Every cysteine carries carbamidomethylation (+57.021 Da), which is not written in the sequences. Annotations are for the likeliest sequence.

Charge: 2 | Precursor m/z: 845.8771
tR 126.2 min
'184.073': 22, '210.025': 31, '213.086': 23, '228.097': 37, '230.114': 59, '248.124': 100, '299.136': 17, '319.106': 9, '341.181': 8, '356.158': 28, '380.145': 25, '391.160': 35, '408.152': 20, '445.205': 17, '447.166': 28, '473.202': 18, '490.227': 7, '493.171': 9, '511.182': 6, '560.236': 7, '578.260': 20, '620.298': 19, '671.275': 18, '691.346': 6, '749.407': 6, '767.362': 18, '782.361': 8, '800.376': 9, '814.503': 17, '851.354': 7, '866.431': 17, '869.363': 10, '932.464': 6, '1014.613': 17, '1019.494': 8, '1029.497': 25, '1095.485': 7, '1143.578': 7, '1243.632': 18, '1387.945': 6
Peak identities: 248.12 is y2, 408.15 is y3, 578.26 is y5, 691.35 is y6, 391.16 is b3, 490.23 is b4, 869.36 is b7, 230.11 is y2-18, 447.17 is y4-18, 473.20 is b4-17, 560.24 is b5-17, 851.35 is b7-18, 1095.49 is b9-18, 319.11 is int GCT, 380.15 is int SEY, 511.18 is int SEYM
Proposed peptides:
* QDFVSEYMLIGCTQ (prob. 0.99)
Mods: only the fixed ones
Formula: C73H111N17O25S2
Calculated monoisotopic mass: 1689.7378 Da
Mass error: +1.1 ppm
Matched intensity: 48%
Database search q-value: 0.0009
Neutral mass: 1689.740 Da
Order not shown by the fragments: Q1-F3, S5-Y7, I10-G11, T13-Q14

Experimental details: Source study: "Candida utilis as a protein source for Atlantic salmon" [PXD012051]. Derived from Salmo salar. Sample details: material: blood plasma. Proteolysis: trypsin. MS used: Q Exactive.